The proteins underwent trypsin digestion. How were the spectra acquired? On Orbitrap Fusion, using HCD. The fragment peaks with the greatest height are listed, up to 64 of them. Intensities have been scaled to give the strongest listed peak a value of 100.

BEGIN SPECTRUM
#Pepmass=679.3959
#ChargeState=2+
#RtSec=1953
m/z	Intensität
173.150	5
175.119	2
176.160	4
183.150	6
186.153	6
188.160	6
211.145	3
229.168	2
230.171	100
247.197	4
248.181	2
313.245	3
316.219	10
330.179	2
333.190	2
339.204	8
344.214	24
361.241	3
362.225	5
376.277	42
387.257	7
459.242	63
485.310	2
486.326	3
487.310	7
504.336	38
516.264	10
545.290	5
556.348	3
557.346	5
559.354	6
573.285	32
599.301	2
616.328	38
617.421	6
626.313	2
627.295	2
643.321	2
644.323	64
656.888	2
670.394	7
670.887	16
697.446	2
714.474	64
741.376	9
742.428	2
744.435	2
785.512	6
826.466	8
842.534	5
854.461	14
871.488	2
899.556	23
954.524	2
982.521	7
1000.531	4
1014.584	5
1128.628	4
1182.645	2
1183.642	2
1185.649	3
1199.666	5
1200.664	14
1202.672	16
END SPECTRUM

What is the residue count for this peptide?
It contains 9 residues.

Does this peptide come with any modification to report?
Yes, the peptide has a TMT 6/10/11-plex tag on the N-terminus and a TMT 6/10/11-plex tag on K9.

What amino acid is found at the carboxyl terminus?
Lysine [K].

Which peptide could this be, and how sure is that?
[TMT6plex]-NDGGAPIQK[TMT6plex]
Probability correct: 99%

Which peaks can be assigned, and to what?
{"183.150": "internal PI-CO", "211.145": "internal PI", "230.171": "tag ion", "316.219": "a1", "339.204": "internal PIQ", "344.214": "b1", "376.277": "y1", "459.242": "b2", "486.326": "y2-H2O", "487.310": "y2-NH3", "504.336": "y2", "516.264": "b3", "545.290": "a4", "573.285": "b4", "616.328": "a5", "617.421": "y3", "626.313": "b5-H2O", "627.295": "b5-NH3", "644.323": "b5", "670.394": "precursor-H2O^2+", "670.887": "precursor-NH3^2+", "697.446": "y4-NH3", "714.474": "y4", "741.376": "b6", "785.512": "y5", "826.466": "a7", "842.534": "y6", "854.461": "b7", "899.556": "y7", "954.524": "a8", "982.521": "b8", "1014.584": "y8"}

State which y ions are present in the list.
y1, y2, y3, y4, y5, y6, y7 and y8.

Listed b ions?
b1, b2, b3, b4, b5, b6, b7 and b8.

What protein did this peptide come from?
Bent, isoform F (bt, D1YSG0), residues 2826 to 2834; number of other genes with the same peptide: 1.

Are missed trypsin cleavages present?
None present.